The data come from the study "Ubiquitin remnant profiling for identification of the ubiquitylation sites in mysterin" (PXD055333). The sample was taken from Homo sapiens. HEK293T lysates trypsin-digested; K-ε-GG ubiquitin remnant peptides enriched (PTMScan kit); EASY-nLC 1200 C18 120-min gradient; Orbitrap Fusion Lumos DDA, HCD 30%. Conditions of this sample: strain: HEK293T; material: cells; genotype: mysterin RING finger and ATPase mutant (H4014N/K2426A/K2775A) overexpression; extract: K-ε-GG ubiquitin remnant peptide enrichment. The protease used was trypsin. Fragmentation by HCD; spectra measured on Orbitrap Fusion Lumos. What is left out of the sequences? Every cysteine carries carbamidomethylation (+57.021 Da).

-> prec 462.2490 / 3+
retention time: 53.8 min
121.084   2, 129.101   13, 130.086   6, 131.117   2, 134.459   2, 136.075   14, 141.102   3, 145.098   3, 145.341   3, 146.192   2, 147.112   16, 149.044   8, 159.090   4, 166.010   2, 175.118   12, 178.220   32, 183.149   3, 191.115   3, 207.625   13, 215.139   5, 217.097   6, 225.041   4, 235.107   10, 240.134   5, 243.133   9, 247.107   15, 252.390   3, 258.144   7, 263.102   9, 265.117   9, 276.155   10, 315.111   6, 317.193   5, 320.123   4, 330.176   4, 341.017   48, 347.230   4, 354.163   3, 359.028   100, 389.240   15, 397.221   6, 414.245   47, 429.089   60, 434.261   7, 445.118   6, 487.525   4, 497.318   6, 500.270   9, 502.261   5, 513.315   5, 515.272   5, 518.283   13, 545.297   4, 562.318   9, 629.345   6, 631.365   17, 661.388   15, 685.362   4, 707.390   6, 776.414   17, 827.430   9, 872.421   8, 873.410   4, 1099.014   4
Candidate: SK[GG]WLAGDVPAAR (prob. 99%)
Modifications: a diglycine remnant of ubiquitin on K2
Theoretical neutral mass: 1383.7259 Da
Share of listed intensity explained: 16%
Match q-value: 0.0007
Protein: Pre-mRNA-processing factor 6 (PRPF6, O94906)
Protein positions: 617-628
Measured neutral mass: 1383.725 Da
Peak labels:
159.090,immonium W
175.118,y1
207.625,y4++
317.193,y3
330.176,b2
397.221,y4-NH3
414.245,y4
513.315,y5
629.345,b4
685.362,y7
872.421,b7